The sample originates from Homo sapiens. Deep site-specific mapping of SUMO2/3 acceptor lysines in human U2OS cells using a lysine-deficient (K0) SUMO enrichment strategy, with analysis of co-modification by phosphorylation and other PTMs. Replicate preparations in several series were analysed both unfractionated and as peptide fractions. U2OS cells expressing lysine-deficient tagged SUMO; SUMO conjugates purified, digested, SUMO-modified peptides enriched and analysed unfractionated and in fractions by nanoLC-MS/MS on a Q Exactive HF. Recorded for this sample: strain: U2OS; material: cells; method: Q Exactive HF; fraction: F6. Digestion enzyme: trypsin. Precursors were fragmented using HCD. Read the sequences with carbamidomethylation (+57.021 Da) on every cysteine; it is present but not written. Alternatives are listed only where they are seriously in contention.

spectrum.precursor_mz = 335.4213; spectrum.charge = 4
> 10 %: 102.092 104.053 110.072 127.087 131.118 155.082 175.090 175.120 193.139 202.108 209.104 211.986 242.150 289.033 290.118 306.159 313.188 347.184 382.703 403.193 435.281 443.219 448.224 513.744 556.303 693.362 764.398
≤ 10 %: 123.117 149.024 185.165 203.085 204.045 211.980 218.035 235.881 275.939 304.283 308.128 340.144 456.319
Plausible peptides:
* LQAMMAHLHMR	0.99
Molecular formula: C56H95N19O13S3
Calculated mass: 1337.6519 Da
Matched intensity: 53%
Protein match: Forkhead box protein P4 (FOXP4, Q8IVH2)
Position in protein: 363-373
Precursor neutral mass: 1337.656 Da
Order taken from the database: L1-Q2
Fragment matches:
y1	175.12
y2	306.16
y3	443.22
y4	556.30
y5	693.36
y5(2+)	347.18
y6	764.40
y6(2+)	382.70
y7(2+)	448.22
y8(2+)	513.74
b2	242.15
b3	313.19
int AM-CO	175.09
int AM	203.09
int AH	209.10
int MAH	340.14
immonium M	104.05
immonium H	110.07